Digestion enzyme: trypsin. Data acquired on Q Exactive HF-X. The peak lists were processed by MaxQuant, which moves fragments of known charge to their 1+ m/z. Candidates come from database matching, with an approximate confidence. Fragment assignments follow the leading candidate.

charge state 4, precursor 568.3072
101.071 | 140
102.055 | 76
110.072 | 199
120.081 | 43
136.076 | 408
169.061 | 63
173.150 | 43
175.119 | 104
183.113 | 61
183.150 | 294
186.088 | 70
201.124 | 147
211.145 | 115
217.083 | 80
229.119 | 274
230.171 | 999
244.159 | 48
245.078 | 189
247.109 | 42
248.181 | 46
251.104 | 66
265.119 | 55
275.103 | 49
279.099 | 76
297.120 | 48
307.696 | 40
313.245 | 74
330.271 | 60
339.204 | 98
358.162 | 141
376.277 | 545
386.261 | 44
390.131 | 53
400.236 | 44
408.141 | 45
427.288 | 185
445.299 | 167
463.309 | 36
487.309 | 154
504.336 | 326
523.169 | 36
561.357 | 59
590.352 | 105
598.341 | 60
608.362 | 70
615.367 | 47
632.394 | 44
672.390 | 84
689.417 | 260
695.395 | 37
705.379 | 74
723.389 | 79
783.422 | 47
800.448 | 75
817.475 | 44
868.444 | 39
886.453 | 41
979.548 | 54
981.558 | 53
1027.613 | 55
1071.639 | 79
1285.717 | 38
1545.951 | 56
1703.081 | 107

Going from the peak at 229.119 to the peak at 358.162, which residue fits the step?
For a gap of 129.043, the match is glutamate (E), with residue mass 129.043.

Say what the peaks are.
376.277 = y1 +K[TMT6plex] | 504.336 = y2 +Q | 632.394 = y3 +Q | 689.417 = y4 +G | 817.475 = y5 +Q | 1027.613 = y7 +PI | 229.119 = b2 +ID | 358.162 = b3 +E | 487.309 = y2-NH3 | 244.159 = y2-NH3^2 | 615.367 = y3-NH3 | 672.390 = y4-NH3 | 800.448 = y5-NH3 | 201.124 = a2 | 339.204 = internal-PIQ | 390.131 = internal-DEY-H2O | 408.141 = internal-DEY | 523.169 = internal-DEYD | 590.352 = internal-YSK[TMT6plex]-H2O | 608.362 = internal-YSK[TMT6plex] | 723.389 = internal-DYSK[TMT6plex] | 101.071 = imm Q | 102.055 = imm E | 136.076 = imm Y | 230.171 = tag ion

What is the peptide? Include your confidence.
1. IDEYDYSK[TMT6plex]PIQGQQK[TMT6plex]: 0.99

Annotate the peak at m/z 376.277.
What appears at m/z 376.277 is y1, namely the last residue (K), charge 1+.

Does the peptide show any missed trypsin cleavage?
No.